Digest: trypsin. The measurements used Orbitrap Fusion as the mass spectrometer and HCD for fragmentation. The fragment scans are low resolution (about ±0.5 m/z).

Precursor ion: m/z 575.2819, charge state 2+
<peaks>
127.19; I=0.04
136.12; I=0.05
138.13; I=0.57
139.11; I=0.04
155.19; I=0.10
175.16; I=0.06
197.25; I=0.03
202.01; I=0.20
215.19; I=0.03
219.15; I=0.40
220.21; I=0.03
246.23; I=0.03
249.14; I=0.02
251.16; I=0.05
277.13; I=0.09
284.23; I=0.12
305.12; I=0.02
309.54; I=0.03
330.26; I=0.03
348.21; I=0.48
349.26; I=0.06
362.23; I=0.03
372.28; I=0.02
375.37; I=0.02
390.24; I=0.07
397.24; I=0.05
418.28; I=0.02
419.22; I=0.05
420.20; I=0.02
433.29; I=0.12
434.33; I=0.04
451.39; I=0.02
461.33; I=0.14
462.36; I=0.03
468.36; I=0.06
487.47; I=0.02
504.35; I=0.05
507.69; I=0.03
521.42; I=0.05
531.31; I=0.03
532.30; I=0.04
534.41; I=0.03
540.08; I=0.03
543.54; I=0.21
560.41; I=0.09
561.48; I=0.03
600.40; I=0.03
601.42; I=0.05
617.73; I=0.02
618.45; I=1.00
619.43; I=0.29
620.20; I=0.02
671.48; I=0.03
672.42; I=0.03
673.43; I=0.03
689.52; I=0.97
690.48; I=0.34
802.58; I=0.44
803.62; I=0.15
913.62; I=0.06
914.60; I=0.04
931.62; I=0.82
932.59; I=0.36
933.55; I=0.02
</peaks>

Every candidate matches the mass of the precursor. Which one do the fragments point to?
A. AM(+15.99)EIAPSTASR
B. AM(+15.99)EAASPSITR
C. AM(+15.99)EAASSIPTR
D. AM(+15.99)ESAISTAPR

Candidate A.

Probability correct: 99%
Peak assignments:
ion	m/z
y1	175.16
b2	219.15
b3-H2O	330.26
b3	348.21
a4	433.29
y4	434.33
b4	461.33
b4 13C	462.36
y5	521.42
b5	532.30
y6-H2O	600.40
y6	618.45
y6 13C	619.43
y7-H2O	671.48
y7	689.52
y7 13C	690.48
y8	802.58
y8 13C	803.62
y9-H2O	913.62
y9	931.62
y9 13C	932.59